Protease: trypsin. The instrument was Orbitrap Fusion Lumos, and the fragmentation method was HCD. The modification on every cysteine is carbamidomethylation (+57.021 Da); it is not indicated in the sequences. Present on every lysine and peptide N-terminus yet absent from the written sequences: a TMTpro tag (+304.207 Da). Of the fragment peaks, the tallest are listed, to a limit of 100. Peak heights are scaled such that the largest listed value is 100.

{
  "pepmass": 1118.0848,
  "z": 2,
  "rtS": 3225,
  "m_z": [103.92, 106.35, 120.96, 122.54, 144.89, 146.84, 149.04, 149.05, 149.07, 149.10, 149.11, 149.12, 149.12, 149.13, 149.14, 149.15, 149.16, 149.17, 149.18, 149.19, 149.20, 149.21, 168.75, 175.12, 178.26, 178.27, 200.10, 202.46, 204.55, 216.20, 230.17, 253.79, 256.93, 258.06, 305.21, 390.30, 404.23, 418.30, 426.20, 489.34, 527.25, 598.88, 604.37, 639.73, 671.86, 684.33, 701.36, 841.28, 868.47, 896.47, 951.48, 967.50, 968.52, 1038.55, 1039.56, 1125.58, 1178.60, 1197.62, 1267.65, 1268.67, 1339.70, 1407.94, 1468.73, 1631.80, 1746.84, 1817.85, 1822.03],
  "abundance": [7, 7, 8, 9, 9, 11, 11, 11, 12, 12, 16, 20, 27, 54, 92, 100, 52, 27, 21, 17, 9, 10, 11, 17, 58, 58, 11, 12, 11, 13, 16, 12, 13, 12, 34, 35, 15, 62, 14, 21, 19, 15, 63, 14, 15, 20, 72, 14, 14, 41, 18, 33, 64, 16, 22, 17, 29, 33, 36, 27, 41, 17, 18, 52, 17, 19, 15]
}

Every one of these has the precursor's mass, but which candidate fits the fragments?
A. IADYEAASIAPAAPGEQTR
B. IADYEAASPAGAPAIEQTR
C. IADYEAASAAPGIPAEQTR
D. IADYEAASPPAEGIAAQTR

C fits best. For the b and y ions, the match counts are 16 for A, 16 for B, 20 for C and 16 for D.

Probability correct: 0.99
Identified fragments:
175.12 y1+
305.21 cleaved tag
390.30 a1+
404.23 y3+
418.30 b1+
426.20 internal-PAEQ
489.34 b2+
527.25 internal-PAEQT
604.37 b3+
684.33 y6-NH3+
701.36 y6+
868.47 a5+
896.47 b5+
951.48 y9-NH3+
967.50 b6+
968.52 y9+
1038.55 b7+
1039.56 y10+
1125.58 b8+
1178.60 b9-H2O+
1197.62 y12+
1267.65 b10+
1268.67 y13+
1339.70 y14+
1468.73 y15+
1631.80 y16+
1746.84 y17+
1817.85 y18+